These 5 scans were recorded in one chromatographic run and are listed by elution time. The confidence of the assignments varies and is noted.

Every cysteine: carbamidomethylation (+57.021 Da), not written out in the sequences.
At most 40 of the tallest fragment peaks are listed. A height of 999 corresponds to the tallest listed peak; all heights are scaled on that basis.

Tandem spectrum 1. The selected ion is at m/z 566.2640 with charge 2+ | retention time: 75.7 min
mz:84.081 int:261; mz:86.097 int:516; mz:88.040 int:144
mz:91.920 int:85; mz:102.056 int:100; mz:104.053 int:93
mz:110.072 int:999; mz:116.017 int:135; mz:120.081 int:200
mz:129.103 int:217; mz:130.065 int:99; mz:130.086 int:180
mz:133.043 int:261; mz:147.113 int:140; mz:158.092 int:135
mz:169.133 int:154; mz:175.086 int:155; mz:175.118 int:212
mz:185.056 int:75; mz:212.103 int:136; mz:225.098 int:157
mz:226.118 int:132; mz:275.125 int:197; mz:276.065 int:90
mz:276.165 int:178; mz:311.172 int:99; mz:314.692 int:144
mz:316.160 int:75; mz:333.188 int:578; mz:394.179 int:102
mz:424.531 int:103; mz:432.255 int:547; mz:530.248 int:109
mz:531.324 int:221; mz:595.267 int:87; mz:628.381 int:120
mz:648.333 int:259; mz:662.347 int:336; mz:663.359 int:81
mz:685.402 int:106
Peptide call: DGCNGPVVGTR
Probability: 99%
Ion assignments: 175.118 [y1]; 276.165 [y2]; 333.188 [y3]; 432.255 [y4]; 531.324 [y5]; 628.381 [y6]; 314.692 [y6^2]; 685.402 [y7]; 158.092 [y1-NH3]; 316.160 [y3-NH3]; 88.040 [a1]; 133.043 [imm(C(cam))]

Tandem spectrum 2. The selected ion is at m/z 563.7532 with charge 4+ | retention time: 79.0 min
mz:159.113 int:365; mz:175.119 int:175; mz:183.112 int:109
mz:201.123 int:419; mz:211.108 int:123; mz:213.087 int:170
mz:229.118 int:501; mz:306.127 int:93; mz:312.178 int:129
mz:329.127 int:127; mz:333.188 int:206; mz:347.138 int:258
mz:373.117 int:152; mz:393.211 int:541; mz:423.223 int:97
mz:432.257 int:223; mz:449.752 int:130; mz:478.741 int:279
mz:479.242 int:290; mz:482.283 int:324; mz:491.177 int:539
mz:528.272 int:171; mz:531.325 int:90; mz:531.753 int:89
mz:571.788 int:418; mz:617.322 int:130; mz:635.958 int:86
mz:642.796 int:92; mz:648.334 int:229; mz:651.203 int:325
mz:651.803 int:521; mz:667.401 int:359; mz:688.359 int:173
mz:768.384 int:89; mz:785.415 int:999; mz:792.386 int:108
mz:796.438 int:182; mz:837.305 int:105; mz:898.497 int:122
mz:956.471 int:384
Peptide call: SVCPDYDLCSVCEGKGLHR
Probability: 99%
Ion assignments: 175.119 [y1]; 312.178 [y2]; 482.283 [y4]; 667.401 [y6]; 796.438 [y7]; 956.471 [y8]; 478.741 [y8^2]; 528.272 [y9^2]; 571.788 [y10^2]; 651.803 [y11^2]; 635.958 [y16^3]; 347.138 [b3]; 837.305 [b7]; 642.796 [y11-H2O^2]; 329.127 [b3-H2O]; 159.113 [a2]; 201.123 [int DL-CO]; 213.087 [int PD]; 229.118 [int DL]; 373.117 [int CPD]; 491.177 [int PDYD]; 479.242 [y8^2 13C]

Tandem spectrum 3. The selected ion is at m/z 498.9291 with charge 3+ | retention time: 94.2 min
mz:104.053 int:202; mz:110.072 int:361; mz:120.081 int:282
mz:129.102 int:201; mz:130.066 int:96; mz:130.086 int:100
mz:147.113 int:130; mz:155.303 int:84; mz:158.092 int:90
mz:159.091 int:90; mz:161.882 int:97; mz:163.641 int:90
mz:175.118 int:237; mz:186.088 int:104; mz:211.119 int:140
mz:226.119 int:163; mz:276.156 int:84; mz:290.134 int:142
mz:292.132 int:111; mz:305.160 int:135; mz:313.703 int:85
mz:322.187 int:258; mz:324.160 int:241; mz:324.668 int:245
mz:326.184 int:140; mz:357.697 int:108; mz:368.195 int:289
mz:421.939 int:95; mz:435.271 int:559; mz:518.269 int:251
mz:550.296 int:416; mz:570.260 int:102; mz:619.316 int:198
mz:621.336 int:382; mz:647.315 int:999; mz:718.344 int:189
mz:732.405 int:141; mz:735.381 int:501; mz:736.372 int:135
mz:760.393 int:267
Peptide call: ARFE(me)ELNADLFR
Probability: 75%
Lower-ranked matches: AR(me)FEELNADLFR (10%); something unlisted (15%)
These differ only in where the modification sits.
Ion assignments for the first candidate: 175.118 [y1]; 322.187 [y2]; 435.271 [y3]; 550.296 [y4]; 621.336 [y5]; 735.381 [y6]; 368.195 [y6^2]; 518.269 [b4]; 647.315 [b5]; 324.160 [b5^2]; 760.393 [b6]; 158.092 [y1-NH3]; 305.160 [y2-NH3]; 718.344 [y6-NH3]; 211.119 [b2-NH3]; 619.316 [a5]; 732.405 [a6]; 186.088 [int NA]; 120.081 [imm(F)]

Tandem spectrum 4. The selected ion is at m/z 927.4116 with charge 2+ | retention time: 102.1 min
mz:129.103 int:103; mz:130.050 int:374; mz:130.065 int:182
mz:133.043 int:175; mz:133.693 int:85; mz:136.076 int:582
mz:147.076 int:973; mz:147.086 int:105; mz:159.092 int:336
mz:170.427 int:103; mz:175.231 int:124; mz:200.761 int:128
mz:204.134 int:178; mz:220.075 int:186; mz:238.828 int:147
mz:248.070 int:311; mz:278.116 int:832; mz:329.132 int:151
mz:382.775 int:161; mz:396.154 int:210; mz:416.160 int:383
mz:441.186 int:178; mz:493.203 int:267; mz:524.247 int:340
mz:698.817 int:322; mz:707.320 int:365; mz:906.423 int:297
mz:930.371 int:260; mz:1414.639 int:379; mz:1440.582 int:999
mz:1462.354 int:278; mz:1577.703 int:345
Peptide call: (fo)-ETHKPLGDWSYAYMQ
Probability: 20%
Lower-ranked matches: ET(fo)HKPLGDWSYAYMQ (15%); something unlisted (65%)
These differ only in where the modification sits.
Ion assignments for the first candidate: 147.076 [y1]; 278.116 [y2]; 441.186 [y3]; 396.154 [b3]; 524.247 [b4]; 906.423 [b8]; 707.320 [b12^2]; 930.371 [y7-H2O]; 1577.703 [y13-H2O]; 698.817 [b12-NH3^2]; 130.050 [a1]; 136.076 [imm(Y)]; 159.092 [imm(W)]

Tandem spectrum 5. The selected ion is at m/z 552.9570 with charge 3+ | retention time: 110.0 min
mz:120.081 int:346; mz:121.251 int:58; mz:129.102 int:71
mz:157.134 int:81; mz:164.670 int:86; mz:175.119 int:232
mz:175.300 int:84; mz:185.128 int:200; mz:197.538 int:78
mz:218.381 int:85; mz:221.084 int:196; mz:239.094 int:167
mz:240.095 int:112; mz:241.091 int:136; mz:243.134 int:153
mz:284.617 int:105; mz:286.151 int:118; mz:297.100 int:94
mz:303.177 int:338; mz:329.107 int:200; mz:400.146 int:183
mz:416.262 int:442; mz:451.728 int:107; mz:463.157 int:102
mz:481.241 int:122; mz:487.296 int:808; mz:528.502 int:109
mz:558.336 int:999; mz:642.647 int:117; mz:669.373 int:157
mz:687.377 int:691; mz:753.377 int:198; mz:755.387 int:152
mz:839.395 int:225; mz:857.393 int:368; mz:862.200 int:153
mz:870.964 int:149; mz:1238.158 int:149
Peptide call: (fo)-DANAKLSELEAALQR
Probability: 90%
Ion assignments: 175.119 [y1]; 303.177 [y2]; 416.262 [y3]; 487.296 [y4]; 558.336 [y5]; 687.377 [y6]; 329.107 [b3]; 400.146 [b4]; 857.393 [b8]; 286.151 [y2-NH3]; 669.373 [y6-H2O]; 839.395 [b8-H2O]; 157.134 [int AL-CO]; 185.128 [int AL]; 243.134 [int EL]

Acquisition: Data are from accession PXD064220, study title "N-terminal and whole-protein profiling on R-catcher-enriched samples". Sampled organism(s): Homo sapiens. The study purifies N-terminally arginylated proteins and their interacting partners from human cell lines (HMEC and T-47D) using the R-catcher affinity reagent. The enriched proteins are profiled by N-terminomics and whole-protein proteomics. These runs are the whole-protein (global) analysis, split into high-pH reversed-phase fractions across four samples. R-catcher pull-down; lysis in guanidine with TCEP and chloroacetamide; tryptic digestion; high-pH RPLC fractionation concatenated to 12 fractions; nano-LC C18 50 cm, Q Exactive, data-dependent MS/MS. Conditions of this sample: material: cell line lysate, R-catcher-enriched proteins; treatment: R-catcher pull-down (N-terminal arginylation binder); extract: whole-protein tryptic digest, high-pH RPLC fractionated; fraction: high-pH fraction 06. Digestion of the proteins employed trypsin. How were the spectra acquired? On Q Exactive, using HCD.